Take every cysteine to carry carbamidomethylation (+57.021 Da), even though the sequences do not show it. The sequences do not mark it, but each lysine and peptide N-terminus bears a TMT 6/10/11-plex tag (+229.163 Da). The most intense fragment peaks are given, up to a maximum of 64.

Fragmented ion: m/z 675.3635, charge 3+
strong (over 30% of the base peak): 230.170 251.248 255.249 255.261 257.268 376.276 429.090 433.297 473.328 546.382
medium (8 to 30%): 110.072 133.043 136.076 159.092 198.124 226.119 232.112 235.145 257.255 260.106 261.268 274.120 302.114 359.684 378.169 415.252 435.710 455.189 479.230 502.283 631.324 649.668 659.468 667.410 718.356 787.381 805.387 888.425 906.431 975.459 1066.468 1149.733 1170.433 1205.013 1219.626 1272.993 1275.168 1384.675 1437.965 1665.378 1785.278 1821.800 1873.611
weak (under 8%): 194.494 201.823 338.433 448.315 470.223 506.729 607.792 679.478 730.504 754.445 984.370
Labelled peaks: 376.276 is y1 +K, 433.297 is y2 +G, 546.382 is y3 +L, 659.468 is y4 +L, 730.504 is y5 +A, 415.252 is b3 +GGA, 502.283 is b4 +S, 631.324 is b5 +E, 718.356 is b6 +S, 805.387 is b7 +S, 906.431 is b8 +T, 1066.468 is b9 +C, 787.381 is b7-H2O, 888.425 is b8-H2O, 133.043 is imm. C(cam), 230.170 is cleaved tag
Peptide matches:
- GGASESSTCVEALLGK (0.99)
Modified residues: only the fixed ones
Monoisotopic mass: 2023.0662 Da
Precursor error: +1.2 ppm
Explained intensity: 30%
Backbone bonds with an ion: 12 of 15
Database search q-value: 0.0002
Protein match: LLGL scribble cell polarity complex component 1 (A0A3Q2G7E5)
Protein positions: 776-791
Species: Cyprinodon variegatus
Residues the ladder does not order: G1-A3, V10-E11

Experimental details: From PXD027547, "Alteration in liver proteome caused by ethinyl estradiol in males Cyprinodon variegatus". The sample comes from Cyprinodon variegatus. Recorded for this sample: run type: fraction series; material: liver; sex: male; TMT mix: 5 ethinyl estradiol 100 ng/L pools and 5 solvent control (DMSO) pools; time: 7 days exposure. The digestion used trypsin. The peptides were measured on LTQ Orbitrap Elite.